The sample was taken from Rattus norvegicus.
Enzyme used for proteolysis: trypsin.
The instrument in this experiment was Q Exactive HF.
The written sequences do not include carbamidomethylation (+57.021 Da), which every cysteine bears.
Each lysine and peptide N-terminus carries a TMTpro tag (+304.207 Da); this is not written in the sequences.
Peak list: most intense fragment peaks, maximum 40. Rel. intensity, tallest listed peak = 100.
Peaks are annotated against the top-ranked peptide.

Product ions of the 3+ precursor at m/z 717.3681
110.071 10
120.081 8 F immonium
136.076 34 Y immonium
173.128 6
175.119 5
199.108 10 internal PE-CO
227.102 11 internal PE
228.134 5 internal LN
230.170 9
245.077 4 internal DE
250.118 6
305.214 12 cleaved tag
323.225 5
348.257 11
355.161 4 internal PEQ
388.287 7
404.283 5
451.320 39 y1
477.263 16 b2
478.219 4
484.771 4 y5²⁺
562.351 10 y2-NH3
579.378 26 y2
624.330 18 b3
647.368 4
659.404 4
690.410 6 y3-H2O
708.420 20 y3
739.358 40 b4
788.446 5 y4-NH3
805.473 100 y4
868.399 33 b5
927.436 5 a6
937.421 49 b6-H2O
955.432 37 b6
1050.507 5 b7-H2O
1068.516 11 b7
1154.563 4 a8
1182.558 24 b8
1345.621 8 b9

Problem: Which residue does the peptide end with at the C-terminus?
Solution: Lysine [K].

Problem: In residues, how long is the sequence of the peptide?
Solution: A total of 13 residues.

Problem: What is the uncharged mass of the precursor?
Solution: 2149.082 Da, from (m/z − 1.00728) × 3.

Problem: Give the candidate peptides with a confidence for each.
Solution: GDFDESLNYPEQK
Confidence in the match: 99%

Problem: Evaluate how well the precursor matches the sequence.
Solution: The deviation from the calculated m/z of 717.3681 is 0.0 ppm.

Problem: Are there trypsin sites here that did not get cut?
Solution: No missed cleavages.

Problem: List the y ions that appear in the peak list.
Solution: y1, y2, y3, y4 and y5.